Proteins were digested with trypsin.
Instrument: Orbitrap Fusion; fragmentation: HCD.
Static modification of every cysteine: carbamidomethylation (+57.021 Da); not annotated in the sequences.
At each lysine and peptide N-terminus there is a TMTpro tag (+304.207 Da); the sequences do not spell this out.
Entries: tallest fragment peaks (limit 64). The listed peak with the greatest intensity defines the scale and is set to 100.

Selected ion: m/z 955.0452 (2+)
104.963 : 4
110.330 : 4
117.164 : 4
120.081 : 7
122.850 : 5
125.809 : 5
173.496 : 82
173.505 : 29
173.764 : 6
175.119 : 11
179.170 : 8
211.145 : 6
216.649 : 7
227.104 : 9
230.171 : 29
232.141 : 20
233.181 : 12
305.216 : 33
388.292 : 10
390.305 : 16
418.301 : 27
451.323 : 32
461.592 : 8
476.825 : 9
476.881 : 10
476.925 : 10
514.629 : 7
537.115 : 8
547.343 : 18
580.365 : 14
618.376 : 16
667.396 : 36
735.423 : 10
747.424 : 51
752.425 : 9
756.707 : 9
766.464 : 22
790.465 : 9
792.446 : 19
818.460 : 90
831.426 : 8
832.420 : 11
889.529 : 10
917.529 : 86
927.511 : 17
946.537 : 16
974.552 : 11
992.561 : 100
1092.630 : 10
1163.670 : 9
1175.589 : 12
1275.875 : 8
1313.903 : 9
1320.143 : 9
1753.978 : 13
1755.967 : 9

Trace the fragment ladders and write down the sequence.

The precursor ion at m/z 955.0452 carries charge 2+, so its neutral mass is 1908.076 Da.

The y ions, taken from the C-terminus, build up from water plus a proton (19.018):
y1 451.323: +432.305 = K(+304.21)
y2 580.365: +129.042 = E
y3 667.396: +87.031 = S
y4 766.464: +99.068 = V
y6 992.561: +226.097 = perhaps E + P (order unknown)
Step from the final y ion to the whole peptide (MH+): 916.52 = a gap (residues unknown)

b series | from N-terminus | start H+ (1.007):
b1 418.301: +417.294 = L/I with the terminal +304.21
b2 547.343: +129.042 = E
b3 618.376: +71.033 = A
b4 747.424: +129.048 = E
b5 818.460: +71.036 = A
b6 917.529: +99.069 = V

What the steps support is LEAEAV(226.097 Da)VSEK; they leave the rest open. L is written for L/I.

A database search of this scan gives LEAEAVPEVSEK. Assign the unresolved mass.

Gap 226.097 -> PE (226.095)
Whole peptide: calculated 1908.070 Da, measured 1908.076.

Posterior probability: 99%
Fragment matches:
  451.323 y1
  580.365 y2
  667.396 y3
  766.464 y4
  992.561 y6
  418.301 b1
  547.343 b2
  618.376 b3
  747.424 b4
  818.460 b5
  917.529 b6
  974.552 y6-18
  390.305 a1
  790.465 a5
  889.529 a6
  946.537 prec-17^2+
  227.104 PE internal
  305.216 tag ion